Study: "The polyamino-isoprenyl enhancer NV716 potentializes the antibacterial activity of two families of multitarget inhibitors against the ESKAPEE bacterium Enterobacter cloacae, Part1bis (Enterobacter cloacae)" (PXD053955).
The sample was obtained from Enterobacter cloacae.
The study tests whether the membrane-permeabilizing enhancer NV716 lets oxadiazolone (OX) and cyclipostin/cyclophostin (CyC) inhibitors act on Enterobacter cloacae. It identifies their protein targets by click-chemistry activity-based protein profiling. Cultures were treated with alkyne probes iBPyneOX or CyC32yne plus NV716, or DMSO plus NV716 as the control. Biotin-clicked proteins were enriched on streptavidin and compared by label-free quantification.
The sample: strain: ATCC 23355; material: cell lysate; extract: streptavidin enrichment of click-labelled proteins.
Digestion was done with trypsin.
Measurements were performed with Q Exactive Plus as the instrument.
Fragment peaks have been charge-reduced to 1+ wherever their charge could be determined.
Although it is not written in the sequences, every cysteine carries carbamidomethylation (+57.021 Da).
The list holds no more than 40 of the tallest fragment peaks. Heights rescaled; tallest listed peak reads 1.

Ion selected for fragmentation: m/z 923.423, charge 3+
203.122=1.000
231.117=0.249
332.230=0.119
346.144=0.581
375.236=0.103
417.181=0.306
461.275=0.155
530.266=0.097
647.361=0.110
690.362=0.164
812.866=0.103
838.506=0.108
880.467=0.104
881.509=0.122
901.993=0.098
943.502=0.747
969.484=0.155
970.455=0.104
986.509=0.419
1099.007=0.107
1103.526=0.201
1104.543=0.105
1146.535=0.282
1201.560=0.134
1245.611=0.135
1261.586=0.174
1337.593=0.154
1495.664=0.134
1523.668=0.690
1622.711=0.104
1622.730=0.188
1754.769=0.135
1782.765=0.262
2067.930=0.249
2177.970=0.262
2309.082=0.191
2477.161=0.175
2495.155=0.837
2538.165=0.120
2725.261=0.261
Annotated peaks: {"y3 +K[Carbamyl]GK": 375.236, "y5 +WE": 690.362, "y8 +PAQ": 986.509, "y9 +C": 1146.535, "y10 +V": 1245.611, "y21": 2538.165, "b2 +MV": 231.117, "b3 +D": 346.144, "b4 +A": 417.181, "b5 +L": 530.266, "b11": 1337.593, "b13 +GE": 1523.668, "b14 +V": 1622.730, "b15 +C": 1782.765, "y8-NH3": 969.484, "a2": 203.122, "a13": 1495.664, "a15": 1754.769}
Shortlist:
* MVDALQFHEEHGEVCPAQWEK[Carbamyl]GK - 40%
* other - 60%
Neutral mass: 2767.247 Da